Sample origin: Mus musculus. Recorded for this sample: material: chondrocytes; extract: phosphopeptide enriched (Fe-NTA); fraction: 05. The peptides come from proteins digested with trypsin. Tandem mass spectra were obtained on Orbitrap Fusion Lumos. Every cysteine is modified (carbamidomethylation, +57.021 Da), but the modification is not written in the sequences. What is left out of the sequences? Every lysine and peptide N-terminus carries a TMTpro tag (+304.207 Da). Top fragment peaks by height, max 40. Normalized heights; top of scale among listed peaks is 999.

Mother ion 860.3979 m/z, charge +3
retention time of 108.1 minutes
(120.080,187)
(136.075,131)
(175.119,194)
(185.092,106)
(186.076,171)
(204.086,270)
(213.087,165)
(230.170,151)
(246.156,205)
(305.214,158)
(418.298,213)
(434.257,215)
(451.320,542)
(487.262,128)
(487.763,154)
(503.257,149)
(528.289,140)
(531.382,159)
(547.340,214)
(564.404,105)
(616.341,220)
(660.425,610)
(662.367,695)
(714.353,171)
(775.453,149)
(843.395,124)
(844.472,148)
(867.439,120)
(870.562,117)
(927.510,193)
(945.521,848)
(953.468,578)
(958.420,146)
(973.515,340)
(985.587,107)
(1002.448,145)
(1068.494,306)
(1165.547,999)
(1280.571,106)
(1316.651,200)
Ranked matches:
* ELDLS[Phospho]ELDDPDSSYLQEAR | 0.99
Elemental formula: C100[13C]7H169N24[15N]2O45P
Theoretical neutral mass: 2578.1648 Da
Error: +2.7 ppm
Bond coverage: 12 of 18
Protein match: Death domain-associated protein 6 (Daxx, O35613)
Observed mass: 2578.172 Da
Peak identities: 136.075 (imm. Y), 175.119 (y_1), 185.092 (int(DP-28)), 213.087 (int(DP)), 246.156 (y_2), 305.214 (intact tag), 434.257 (b_1), 503.257 (y_4), 547.340 (b_2), 616.341 (y_5), 662.367 (b_3), 775.453 (b_4), 844.472 (b_5-98), 953.468 (y_8), 973.515 (b_6-98), 1068.494 (y_9), 1165.547 (y_10), 1280.571 (y_11), 1316.651 (b_9-98)